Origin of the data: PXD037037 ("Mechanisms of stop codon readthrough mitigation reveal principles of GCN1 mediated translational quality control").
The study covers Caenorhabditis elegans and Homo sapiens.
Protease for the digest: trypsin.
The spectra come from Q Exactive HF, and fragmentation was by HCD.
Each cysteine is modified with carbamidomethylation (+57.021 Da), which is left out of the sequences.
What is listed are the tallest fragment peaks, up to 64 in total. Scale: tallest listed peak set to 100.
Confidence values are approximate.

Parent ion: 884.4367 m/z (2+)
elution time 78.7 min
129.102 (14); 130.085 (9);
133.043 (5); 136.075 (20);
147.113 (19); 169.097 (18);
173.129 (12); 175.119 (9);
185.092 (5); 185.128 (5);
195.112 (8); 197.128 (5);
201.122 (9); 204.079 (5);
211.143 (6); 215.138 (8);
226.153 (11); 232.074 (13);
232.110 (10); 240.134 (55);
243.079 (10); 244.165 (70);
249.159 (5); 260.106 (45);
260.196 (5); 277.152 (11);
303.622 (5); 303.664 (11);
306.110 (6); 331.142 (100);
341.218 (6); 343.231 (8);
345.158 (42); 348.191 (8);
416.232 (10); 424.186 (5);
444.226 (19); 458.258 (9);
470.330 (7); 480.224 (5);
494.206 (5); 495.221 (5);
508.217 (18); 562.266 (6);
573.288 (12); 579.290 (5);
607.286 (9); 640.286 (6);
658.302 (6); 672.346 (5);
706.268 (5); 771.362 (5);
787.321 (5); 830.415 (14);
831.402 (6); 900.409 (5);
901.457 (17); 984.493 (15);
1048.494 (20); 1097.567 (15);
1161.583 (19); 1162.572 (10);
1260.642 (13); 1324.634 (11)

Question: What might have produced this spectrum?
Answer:
1. VCALYIM(ox)AGTVDDVPK, 99%

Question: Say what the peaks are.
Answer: 331.14 = b3, 244.17 = y2, 260.11 = b2, 345.16 = internal CAL, 136.08 = immonium Y, 1048.49 = y10, 1161.58 = y11, 147.11 = y1, 444.23 = b4, 508.22 = internal CALY, 901.46 = y9, 984.49 = y10-CH4SO, 129.10 = y1-H2O, 830.42 = y8, 232.07 = internal CA, 1260.64 = y12-CH4SO, 573.29 = y5, 173.13 = internal TV-CO, 226.15 = y2-H2O, 1324.63 = y12, 277.15 = internal LY, 416.23 = a4, 232.11 = a2, 201.12 = internal TV, 607.29 = b5, 130.09 = y1-NH3, 458.26 = y4, 343.23 = y3, 348.19 = internal ALY, 197.13 = internal VP, 672.35 = y6, 424.19 = internal YIM(ox), 185.13 = internal AL, 249.16 = internal LY-CO, 204.08 = internal CA-CO, 133.04 = immonium C(cam), 579.29 = a5